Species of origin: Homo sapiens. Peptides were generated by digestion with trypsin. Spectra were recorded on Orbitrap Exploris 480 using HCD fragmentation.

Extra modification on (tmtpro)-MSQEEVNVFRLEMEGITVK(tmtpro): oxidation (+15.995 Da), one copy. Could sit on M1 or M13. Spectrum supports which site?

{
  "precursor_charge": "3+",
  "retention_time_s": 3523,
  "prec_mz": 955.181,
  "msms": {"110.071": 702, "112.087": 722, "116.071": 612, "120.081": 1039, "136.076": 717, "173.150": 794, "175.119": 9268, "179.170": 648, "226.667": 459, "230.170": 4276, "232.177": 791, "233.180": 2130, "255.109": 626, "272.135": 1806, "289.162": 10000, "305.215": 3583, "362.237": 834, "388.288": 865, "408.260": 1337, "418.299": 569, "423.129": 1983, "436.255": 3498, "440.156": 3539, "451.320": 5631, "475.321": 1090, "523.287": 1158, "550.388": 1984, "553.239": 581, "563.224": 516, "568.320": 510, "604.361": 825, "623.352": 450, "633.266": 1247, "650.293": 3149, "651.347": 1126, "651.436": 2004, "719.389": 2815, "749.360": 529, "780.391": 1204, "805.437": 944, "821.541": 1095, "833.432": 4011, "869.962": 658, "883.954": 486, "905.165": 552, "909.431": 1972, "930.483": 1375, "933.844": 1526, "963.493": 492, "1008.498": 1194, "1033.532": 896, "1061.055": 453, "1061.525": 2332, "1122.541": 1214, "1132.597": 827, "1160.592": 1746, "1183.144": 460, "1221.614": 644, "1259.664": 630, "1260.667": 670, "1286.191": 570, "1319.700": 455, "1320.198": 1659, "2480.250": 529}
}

Placement on M13 fits b1 at 436.255, b5 at 909.431 and b7 at 1122.541; placement on M1 does not. It is on M13, making the peptide (tmtpro)-MSQEEVNVFRLEM(ox)EGITVK(tmtpro).

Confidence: 99%
Annotated peaks:
y1	451.320
intact tag	305.215
b1	436.255
y3	651.436
y2	550.388
b5	909.431
prec-CH4SO 3+	933.844
a1	408.260
b7	1122.541
b4	780.391
b6	1008.498
b2	523.287
b3	651.347
y5	821.541
Imm-F	120.081
Imm-R-NH3	112.087
b8	1221.614
b12 2+	883.954
a3	623.352